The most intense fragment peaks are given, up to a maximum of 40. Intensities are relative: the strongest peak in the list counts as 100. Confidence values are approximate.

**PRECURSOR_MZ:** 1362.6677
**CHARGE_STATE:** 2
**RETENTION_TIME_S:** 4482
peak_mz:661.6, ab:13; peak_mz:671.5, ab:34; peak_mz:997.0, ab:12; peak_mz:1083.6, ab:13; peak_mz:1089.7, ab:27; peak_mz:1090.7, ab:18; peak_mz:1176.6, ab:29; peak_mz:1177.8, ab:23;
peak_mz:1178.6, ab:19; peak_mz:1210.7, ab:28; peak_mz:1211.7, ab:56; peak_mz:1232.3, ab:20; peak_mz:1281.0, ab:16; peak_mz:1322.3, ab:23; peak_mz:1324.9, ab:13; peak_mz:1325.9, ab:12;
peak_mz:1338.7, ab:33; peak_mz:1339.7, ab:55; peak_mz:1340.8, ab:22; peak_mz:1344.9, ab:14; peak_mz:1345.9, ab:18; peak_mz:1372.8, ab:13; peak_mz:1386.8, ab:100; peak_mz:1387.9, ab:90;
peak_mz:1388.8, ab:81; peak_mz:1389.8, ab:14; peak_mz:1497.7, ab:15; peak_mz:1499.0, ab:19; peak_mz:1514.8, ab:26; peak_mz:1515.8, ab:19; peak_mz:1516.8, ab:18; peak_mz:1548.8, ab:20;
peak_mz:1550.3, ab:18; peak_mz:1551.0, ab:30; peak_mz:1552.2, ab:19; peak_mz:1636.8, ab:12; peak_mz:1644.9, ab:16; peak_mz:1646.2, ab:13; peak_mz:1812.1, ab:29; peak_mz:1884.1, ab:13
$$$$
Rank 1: YVWLVYEQEQPLSC(pam)DEPILSNK (speculative)
Precursor neutral mass: 2723.321 Da
Matched peaks:
b5 661.6
y6 671.5
y9 1089.7
y9 isotope 1090.7
y10 1176.6
y10 isotope 1177.8
b9 1210.7
b10 1338.7
y12 1386.8
y12 isotope 1387.9
y13-NH3 1497.7
y13 1514.8
y13 isotope 1515.8
b12 1548.8

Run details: This one is from Mus musculus. Sample conditions: run type: fraction series; material: brain; extract: whole proteome, in-gel tryptic digest; fraction: 11. Digestion enzyme: trypsin. Fragmentation was carried out by CID, with LTQ Orbitrap as the instrument. Fragment m/z values are accurate only to about 0.5.